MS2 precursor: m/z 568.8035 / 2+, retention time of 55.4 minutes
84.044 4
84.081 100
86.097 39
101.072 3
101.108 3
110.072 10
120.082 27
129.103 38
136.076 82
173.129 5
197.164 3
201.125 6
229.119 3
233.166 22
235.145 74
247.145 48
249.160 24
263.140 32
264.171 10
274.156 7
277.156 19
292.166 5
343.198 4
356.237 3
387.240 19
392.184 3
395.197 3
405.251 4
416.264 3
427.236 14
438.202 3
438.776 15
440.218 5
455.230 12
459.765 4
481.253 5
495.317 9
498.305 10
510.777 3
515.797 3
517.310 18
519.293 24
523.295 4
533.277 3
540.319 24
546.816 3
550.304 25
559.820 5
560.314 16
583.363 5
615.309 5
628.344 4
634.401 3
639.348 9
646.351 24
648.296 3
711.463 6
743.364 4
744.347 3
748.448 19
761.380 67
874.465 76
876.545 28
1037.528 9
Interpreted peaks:
416.26 y3
517.31 y4
646.35 y5
761.38 y6
874.47 y7
1037.53 y8
263.14 b2
628.34 y5-H2O
743.36 y6-H2O
744.35 y6-NH3
235.15 a2
201.13 internal ID-CO
229.12 internal ID
249.16 internal YI-CO
277.16 internal YI
392.18 internal YID
84.04 imm. E-H2O
86.10 imm. L/I
101.07 imm. Q
136.08 imm. Y
Rank 1: VYIDETRQI (very strong)
PTMs: none
Molecular formula: C50H81N13O17
Calculated monoisotopic mass: 1135.5873 Da
Share of listed intensity explained: 46%
Backbone bonds with an ion: 6 of 8
Protein match: Dual specificity calcium/calmodulin-dependent 3',5'-cyclic nucleotide phosphodiesterase 1B (PDE1B, Q01064)
Residues: 70-78
Species: Homo sapiens
Neutral mass: 1135.592 Da

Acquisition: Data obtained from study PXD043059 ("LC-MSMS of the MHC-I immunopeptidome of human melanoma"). Origin (species): Homo sapiens. Sample conditions: extract: MHC class I immunoprecipitated peptides. No protease was added before measurement. What were the spectra measured on? orbitrap.